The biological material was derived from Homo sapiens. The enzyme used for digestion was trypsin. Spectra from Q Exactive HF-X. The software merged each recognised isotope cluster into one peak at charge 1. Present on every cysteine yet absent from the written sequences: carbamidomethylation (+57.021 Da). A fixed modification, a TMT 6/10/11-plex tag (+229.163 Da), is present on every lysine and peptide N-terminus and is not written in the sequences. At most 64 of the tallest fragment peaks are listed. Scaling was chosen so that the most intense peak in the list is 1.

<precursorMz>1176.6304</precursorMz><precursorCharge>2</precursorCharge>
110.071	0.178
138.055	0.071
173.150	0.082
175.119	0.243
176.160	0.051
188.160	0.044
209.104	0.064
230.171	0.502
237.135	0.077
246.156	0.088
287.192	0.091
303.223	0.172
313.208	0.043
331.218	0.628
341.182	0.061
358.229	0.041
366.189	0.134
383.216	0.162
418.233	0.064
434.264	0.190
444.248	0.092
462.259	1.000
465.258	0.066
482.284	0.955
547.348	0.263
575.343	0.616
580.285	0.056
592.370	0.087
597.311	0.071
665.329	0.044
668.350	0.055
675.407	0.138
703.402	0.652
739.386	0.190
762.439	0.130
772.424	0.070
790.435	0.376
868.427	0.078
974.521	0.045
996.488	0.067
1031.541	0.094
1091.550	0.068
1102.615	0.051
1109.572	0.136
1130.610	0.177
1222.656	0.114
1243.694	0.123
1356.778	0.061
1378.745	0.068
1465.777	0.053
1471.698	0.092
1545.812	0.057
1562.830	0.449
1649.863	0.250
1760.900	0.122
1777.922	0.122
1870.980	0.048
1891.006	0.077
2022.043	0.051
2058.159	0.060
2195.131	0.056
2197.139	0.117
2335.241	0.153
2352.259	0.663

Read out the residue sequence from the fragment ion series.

Charge 2+ and m/z 1176.6304 put the neutral mass of the precursor at 2351.246 Da.

Here is the y series, read from the C-terminus and starting from water plus a proton (19.018):
y1 175.119: +156.101 = R
y2 246.156: +71.037 = A
y3 383.216: +137.060 = H
y4 482.284: +99.068 = V
y5 597.311: +115.027 = D
y6 668.350: +71.039 = A
y7 739.386: +71.036 = A
y8 868.427: +129.041 = E
y9 996.488: +128.061 = Q
y10 1109.572: +113.084 = L/I
y11 1222.656: +113.084 = L/I
y 1378.745: +156.089 = a gap (could be R, or G + V, in either order)
y 1465.777: +87.032 = S
y 1562.830: +97.053 = P
y 1649.863: +87.033 = S
y 1777.922: +128.059 = Q
y 1891.006: +113.084 = L/I
y 2022.043: +131.037 = M
MH+ - last y ion: 330.21 = T with the terminal +229.16

With a proton (1.007) as the starting point, the b ladder from the N-terminus reads:
b1 331.218: +330.211 = T with the terminal +229.16
b2 462.259: +131.041 = M
b3 575.343: +113.084 = L/I
b4 703.402: +128.059 = Q
b5 790.435: +87.033 = S
b7 974.521: +184.086 = a gap (could be P + S, in either order)
b8 1031.541: +57.020 = G
b9 1130.610: +99.069 = V
b10 1243.694: +113.084 = L/I
b11 1356.778: +113.084 = L/I
b 1870.980: +514.202 = a gap, left open

Result: TMIQSPSGVILQEAADVHAR, 2351.247 Da (calculated). Telling L from I takes more than these masses.

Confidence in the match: 99%
Explained peaks:
  175.12 y1
  246.16 y2
  383.22 y3
  482.28 y4
  597.31 y5
  668.35 y6
  739.39 y7
  868.43 y8
  996.49 y9
  1109.57 y10
  1222.66 y11
  1378.75 y13
  1465.78 y14
  1562.83 y15
  1649.86 y16
  1777.92 y17
  1891.01 y18
  2022.04 y19
  331.22 b1
  462.26 b2
  575.34 b3
  703.40 b4
  790.44 b5
  974.52 b7
  1031.54 b8
  1130.61 b9
  1243.69 b10
  1356.78 b11
  1870.98 b16
  366.19 y3-17
  465.26 y4-17
  580.29 y5-17
  1545.81 y15-17
  1760.90 y17-17
  444.25 b2-18
  772.42 b5-18
  303.22 a1
  434.26 a2
  547.35 a3
  675.41 a4
  762.44 a5
  1102.62 a9
  2352.26 precursor
  209.10 int. HA
  237.14 int. VH
  341.18 int. PSGV
  110.07 imm. H
  230.17 intact tag